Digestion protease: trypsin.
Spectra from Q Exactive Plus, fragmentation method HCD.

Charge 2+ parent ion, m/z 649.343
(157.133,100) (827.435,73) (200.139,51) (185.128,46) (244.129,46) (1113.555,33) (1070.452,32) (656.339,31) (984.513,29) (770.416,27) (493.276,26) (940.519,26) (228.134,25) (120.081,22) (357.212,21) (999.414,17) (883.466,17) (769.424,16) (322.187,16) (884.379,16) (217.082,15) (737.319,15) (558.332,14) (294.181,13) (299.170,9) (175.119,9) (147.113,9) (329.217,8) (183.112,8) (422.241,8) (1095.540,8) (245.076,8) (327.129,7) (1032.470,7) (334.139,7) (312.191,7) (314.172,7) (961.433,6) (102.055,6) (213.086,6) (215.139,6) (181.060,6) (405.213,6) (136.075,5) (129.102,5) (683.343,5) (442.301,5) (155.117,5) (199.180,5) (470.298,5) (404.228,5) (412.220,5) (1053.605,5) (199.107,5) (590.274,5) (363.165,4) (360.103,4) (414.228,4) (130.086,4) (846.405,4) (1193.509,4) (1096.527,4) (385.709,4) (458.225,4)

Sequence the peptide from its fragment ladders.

At charge 2+, a precursor m/z of 649.343 gives a neutral mass of 1296.671 Da.

Stepping through the y ions from the C-terminus, beginning from water plus a proton (19.018):
y1 147.113: +128.095 = K
y2 294.181: +147.068 = F
y3 422.241: +128.060 = Q
y4 493.276: +71.035 = A
y5 656.339: +163.063 = Y
y6 769.424: +113.085 = L/I
y7 883.466: +114.042 = N
y8 984.513: +101.047 = T
y9 1113.555: +129.042 = E
Delta mass, final y ion to intact peptide (MH+): 184.12 = possibly A + L/I (order not shown)

b series | from N-terminus | start H+ (1.007):
b2 185.128: +184.121 = possibly A + L/I (order not shown)
b3 314.172: +129.044 = E

Together the steps give {184.121}ETNLYAQFK, with each open stretch written as its mass. Read L as L or I.

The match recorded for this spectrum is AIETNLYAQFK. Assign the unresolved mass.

The gap of 184.121 is AI, calculated 184.121.
Calculated mass 1296.671 Da; observed 1296.671 Da.

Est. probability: 99%
Explained peaks: y1 = 147.11, y2 = 294.18, y3 = 422.24, y4 = 493.28, y5 = 656.34, y6 = 769.42, y7 = 883.47, y8 = 984.51, y9 = 1113.56, b2 = 185.13, b3 = 314.17, y1-18 = 129.10, y1-17 = 130.09, y3-18 = 404.23, y3-17 = 405.21, y9-18 = 1095.54, y9-17 = 1096.53, a2 = 157.13, internal-YAQ = 363.17, internal-IETN = 458.23, imm E = 102.06, imm F = 120.08, imm Y = 136.08